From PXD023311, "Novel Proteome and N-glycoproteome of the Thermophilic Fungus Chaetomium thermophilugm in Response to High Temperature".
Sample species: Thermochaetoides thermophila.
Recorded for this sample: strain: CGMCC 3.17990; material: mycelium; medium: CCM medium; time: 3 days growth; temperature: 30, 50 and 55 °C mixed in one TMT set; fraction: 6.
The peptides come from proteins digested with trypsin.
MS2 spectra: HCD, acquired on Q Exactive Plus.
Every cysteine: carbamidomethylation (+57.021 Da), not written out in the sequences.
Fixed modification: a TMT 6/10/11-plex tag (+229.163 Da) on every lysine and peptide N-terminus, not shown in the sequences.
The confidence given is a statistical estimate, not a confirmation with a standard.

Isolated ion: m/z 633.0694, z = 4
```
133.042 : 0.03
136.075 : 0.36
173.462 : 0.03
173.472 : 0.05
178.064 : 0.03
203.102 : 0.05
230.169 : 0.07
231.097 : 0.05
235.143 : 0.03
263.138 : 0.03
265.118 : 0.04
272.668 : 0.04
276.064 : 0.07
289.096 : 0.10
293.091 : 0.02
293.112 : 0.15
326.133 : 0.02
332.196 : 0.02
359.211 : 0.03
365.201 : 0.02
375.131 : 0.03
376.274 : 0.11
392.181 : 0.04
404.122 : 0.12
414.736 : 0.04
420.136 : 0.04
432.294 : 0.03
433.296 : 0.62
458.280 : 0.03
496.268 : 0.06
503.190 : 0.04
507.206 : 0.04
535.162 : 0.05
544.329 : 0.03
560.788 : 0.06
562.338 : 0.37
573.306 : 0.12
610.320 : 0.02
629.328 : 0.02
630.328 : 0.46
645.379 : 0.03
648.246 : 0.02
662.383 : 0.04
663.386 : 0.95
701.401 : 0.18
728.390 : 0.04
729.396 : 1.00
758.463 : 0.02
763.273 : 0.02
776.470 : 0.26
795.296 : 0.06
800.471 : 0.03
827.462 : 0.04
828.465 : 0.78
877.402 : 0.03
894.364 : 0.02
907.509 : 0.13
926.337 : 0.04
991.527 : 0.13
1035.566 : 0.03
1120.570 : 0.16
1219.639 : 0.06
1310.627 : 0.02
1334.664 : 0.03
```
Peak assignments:
133.042 → immonium C(cam)
136.075 → immonium Y
203.102 → internal TE-CO
230.169 → cleaved tag
231.097 → internal TE
235.143 → internal VY-CO
263.138 → internal VY
265.118 → internal YE-CO
272.668 → y3-H2O++
276.064 → internal DC
289.096 → internal CQ
293.112 → internal YE
332.196 → y4++
359.211 → b1+
375.131 → internal VDC
376.274 → y1+
392.181 → internal VYE
404.122 → internal DCQ
420.136 → internal CQM
433.296 → y2+
458.280 → b2+
503.190 → internal VDCQ
507.206 → internal YEVD
535.162 → internal DCQM
544.329 → y3-H2O+
562.338 → y3+
573.306 → b3+
630.328 → b4+
645.379 → y4-H2O+
663.386 → y4+
701.401 → a5+
729.396 → b5+
758.463 → y5-H2O+
776.470 → y5+
800.471 → a6+
828.465 → b6+
907.509 → y6+
991.527 → b7+
1035.566 → y7+
1120.570 → b8+
1219.639 → b9+
1310.627 → y9+
1334.664 → b10+
Top candidate: EVDGVVYEVDCQMITEGK
Assignment confidence: 0.99
Other candidates: none in contention
Modifications: only the fixed ones
Chemical formula: C103[13C]8H179N23[15N]2O37S2
Theoretical neutral mass: 2528.2544 Da
Intensity explained: 91%
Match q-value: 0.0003
Protein match: Translationally-controlled tumor protein homolog (CTHT_0070020, G0SHH3)
Protein's organism: Chaetomium thermophilum
Observed mass: 2528.248 Da
Order not fixed by the main ion series: none